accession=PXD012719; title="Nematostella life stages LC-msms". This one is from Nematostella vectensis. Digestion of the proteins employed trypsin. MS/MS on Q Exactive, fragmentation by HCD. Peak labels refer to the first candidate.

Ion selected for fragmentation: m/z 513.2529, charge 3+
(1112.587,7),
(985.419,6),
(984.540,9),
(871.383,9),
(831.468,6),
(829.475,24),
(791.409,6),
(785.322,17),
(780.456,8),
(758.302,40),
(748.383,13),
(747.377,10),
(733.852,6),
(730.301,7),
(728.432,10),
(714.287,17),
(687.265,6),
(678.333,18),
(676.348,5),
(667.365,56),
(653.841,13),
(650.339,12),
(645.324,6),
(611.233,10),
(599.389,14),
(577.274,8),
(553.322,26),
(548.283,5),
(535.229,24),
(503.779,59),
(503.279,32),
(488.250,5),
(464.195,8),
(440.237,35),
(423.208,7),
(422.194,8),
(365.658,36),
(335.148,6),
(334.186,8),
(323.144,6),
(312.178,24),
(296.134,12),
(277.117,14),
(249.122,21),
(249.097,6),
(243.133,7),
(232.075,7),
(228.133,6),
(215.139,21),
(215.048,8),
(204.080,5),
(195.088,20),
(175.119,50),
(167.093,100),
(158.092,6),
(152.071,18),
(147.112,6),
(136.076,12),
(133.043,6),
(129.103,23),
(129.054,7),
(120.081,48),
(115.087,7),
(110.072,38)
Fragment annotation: GH-CO internal = 167.093, y5 = 667.365, y1 = 175.119, imm F = 120.081, b7 = 758.302, imm H = 110.072, y3 = 440.237, y4 = 553.322, y2 = 312.178, GH internal = 195.088, y11++ = 653.841, y5-NH3 = 650.339, b6 = 611.233, y8 = 984.540, b8 = 871.383, y6 = 780.456, y5++ = 334.186, y9 = 1112.587, b2 = 232.075, y3-NH3 = 423.208, b9 = 985.419, IN internal = 228.133, y11-NH3++ = 645.324, imm C(cam) = 133.043, y12++ = 733.852, y1-NH3 = 158.092, GHQ internal = 323.144, y9-NH3++ = 548.283, a2 = 204.080
Matches:
#1 AC(+57.02)GHQGFINLQHR (99%)
Theoretical neutral mass: 1536.7368 Da; Precursor error: +0.0 ppm; Share of listed intensity explained: 54%; Cleavages seen: 11 of 12; From protein: Eukaryotic translation initiation factor 5 (NEMVEDRAFT_v1g99103, A7RZU8); Order not fixed by the main ion series: G3-H4